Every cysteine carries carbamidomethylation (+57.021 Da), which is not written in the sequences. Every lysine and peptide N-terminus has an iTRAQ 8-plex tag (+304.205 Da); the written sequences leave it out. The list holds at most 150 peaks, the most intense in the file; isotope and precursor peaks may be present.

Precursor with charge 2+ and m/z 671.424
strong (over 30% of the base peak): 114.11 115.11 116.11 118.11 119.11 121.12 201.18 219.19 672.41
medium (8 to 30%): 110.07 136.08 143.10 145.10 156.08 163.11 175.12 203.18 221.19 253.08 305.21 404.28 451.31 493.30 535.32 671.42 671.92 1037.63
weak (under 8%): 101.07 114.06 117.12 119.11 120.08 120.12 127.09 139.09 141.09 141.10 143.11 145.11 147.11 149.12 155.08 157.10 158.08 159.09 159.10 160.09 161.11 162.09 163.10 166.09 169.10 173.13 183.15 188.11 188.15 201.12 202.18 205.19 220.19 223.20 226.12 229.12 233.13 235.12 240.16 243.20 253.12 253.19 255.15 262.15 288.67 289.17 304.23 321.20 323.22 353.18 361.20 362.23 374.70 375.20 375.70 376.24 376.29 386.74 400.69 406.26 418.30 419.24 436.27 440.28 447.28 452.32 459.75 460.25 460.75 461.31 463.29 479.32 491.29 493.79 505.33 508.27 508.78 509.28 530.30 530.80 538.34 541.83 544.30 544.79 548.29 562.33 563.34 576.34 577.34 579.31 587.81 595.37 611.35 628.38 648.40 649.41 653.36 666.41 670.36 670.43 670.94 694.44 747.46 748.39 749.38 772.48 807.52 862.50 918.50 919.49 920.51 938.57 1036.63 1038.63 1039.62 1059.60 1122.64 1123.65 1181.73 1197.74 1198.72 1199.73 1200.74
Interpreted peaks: y1 +K (451.31), y2 +S (538.34), y3 +G (595.37), y4 +V (694.44), y5 +I (807.52), y6 +M (938.57), b1 +V (404.28), b2 +M (535.32), b3 +I (648.40), b4 +V (747.46), a1 (376.29), precursor^2+ (671.42), reporter ion (114.11), reporter ion (115.11), reporter ion (116.11), reporter ion (117.12), reporter ion (118.11), reporter ion (119.11), reporter ion (119.11), reporter ion (120.12), reporter ion (121.12), y1 isotope (452.32), b3 isotope (649.41), precursor^2+ isotope (671.92)
Proposed peptides:
* VMIVGSK: good
Modifications: only the fixed ones; Formula: C46[13C]14H108N14[15N]2O15S; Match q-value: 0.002; Protein's organism: Penaeus vannamei; Neutral mass: 1340.833 Da; Order not fixed by the main ion series: none

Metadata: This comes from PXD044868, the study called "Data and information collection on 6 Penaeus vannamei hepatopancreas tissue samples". The sample material stems from Penaeus vannamei. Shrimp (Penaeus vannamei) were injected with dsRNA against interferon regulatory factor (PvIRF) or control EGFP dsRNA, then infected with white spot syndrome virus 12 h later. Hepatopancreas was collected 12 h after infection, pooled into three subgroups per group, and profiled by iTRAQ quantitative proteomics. Sample details: material: hepatopancreas; treatment: white spot syndrome virus infection; time: 12 h post infection. Protein digestion was performed with trypsin. Source instrument: Q Exactive HF.